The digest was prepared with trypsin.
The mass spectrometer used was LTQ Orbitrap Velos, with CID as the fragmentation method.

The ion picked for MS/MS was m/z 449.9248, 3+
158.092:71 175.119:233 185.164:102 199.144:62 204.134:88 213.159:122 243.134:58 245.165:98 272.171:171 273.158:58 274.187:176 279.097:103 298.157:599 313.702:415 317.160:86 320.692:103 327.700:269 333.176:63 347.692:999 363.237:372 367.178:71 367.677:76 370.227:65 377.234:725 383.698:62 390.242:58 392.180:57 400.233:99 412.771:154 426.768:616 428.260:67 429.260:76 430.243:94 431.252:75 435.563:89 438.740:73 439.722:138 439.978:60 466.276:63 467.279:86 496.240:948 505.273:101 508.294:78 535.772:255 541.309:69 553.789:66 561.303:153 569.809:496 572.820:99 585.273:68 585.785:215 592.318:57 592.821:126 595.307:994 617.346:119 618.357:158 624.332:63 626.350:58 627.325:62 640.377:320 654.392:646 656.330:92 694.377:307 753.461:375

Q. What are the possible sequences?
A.
- LIRDGVVVYEGK, 99%

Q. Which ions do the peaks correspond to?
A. 199.144 (internal VV); 204.134 (y2); 298.157 (y5(2+)); 327.700 (b6(2+)); 333.176 (y3); 347.692 (y6(2+)); 377.234 (b7(2+)); 392.180 (internal VYE); 426.768 (b8(2+)); 496.240 (y4); 561.303 (y10(2+)); 572.820 (b10(2+)); 592.821 (b11-NH3(2+)); 595.307 (y5); 654.392 (b6); 694.377 (y6); 753.461 (b7)

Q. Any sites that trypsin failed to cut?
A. The enzyme failed to cut after R3, giving a count of 1.

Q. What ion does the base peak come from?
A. m/z 347.692 is labelled y6(2+), which refers to the last 6 residues (VVYEGK), charge 2+.

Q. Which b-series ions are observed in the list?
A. b6, b7, b8 and b10.